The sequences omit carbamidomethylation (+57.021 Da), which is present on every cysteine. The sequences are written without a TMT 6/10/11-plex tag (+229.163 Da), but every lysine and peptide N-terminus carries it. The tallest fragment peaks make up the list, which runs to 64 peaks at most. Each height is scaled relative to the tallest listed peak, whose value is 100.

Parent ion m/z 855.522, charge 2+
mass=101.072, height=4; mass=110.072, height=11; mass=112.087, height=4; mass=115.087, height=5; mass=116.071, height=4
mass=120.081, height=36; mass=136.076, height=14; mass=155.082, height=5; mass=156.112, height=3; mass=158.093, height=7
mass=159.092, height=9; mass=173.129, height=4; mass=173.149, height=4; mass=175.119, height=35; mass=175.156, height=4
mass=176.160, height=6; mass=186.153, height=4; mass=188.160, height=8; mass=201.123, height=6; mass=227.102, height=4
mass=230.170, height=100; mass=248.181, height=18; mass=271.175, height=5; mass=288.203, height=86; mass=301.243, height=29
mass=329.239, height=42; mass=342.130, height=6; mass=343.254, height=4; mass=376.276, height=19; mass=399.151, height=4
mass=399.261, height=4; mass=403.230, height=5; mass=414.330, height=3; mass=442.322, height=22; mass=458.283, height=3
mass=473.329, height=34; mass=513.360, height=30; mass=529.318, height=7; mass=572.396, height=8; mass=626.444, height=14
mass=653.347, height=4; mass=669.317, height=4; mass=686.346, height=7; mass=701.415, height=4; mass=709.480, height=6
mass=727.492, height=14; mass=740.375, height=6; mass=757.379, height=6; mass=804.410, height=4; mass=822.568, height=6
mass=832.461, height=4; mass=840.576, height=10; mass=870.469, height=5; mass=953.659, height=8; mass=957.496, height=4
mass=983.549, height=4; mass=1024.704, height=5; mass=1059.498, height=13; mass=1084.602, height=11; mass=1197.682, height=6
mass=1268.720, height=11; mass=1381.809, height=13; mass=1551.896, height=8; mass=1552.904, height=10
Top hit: VIAITLLAGPEDLR (99%)
PTMs: only the fixed ones
Chemical formula: C75[13C]4H137N18[15N]O22
Calculated monoisotopic mass: 1709.0290 Da
Intensity explained: 66%
Backbone bonds with an ion: 11 of 13
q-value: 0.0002
Observed mass: 1709.029 Da
Order not shown by the fragments: G9-E11
Matched peaks:
mass=101.072, height=4 (?); mass=110.072, height=11 (?); mass=112.087, height=4 (R-NH3 immonium); mass=115.087, height=5 (?); mass=116.071, height=4 (?)
mass=120.081, height=36 (?); mass=136.076, height=14 (?); mass=155.082, height=5 (int GP); mass=156.112, height=3 (?); mass=158.093, height=7 (y1-NH3)
mass=159.092, height=9 (?); mass=173.129, height=4 (?); mass=173.149, height=4 (?); mass=175.119, height=35 (y1); mass=175.156, height=4 (?)
mass=176.160, height=6 (?); mass=186.153, height=4 (?); mass=188.160, height=8 (?); mass=201.123, height=6 (?); mass=227.102, height=4 (int PE)
mass=230.170, height=100 (whole tag); mass=248.181, height=18 (?); mass=271.175, height=5 (y2-NH3); mass=288.203, height=86 (y2); mass=301.243, height=29 (a1)
mass=329.239, height=42 (b1); mass=342.130, height=6 (int PED); mass=343.254, height=4 (?); mass=376.276, height=19 (?); mass=399.151, height=4 (int GPED)
mass=399.261, height=4 (int IAIT); mass=403.230, height=5 (y3); mass=414.330, height=3 (a2); mass=442.322, height=22 (b2); mass=458.283, height=3 (?)
mass=473.329, height=34 (?); mass=513.360, height=30 (b3); mass=529.318, height=7 (?); mass=572.396, height=8 (?); mass=626.444, height=14 (b4)
mass=653.347, height=4 (?); mass=669.317, height=4 (y6-NH3); mass=686.346, height=7 (y6); mass=701.415, height=4 (?); mass=709.480, height=6 (b5-H2O)
mass=727.492, height=14 (b5); mass=740.375, height=6 (?); mass=757.379, height=6 (y7); mass=804.410, height=4 (?); mass=822.568, height=6 (b6-H2O)
mass=832.461, height=4 (?); mass=840.576, height=10 (b6); mass=870.469, height=5 (y8); mass=953.659, height=8 (b7); mass=957.496, height=4 (?)
mass=983.549, height=4 (y9); mass=1024.704, height=5 (b8); mass=1059.498, height=13 (?); mass=1084.602, height=11 (y10); mass=1197.682, height=6 (y11)
mass=1268.720, height=11 (y12); mass=1381.809, height=13 (y13); mass=1551.896, height=8 (?); mass=1552.904, height=10 (?)

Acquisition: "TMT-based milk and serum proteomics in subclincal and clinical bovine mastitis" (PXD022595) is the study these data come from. Sample origin: Bos taurus. Sample details: material: serum. Digestion was done with trypsin. What were the spectra measured on? Q Exactive.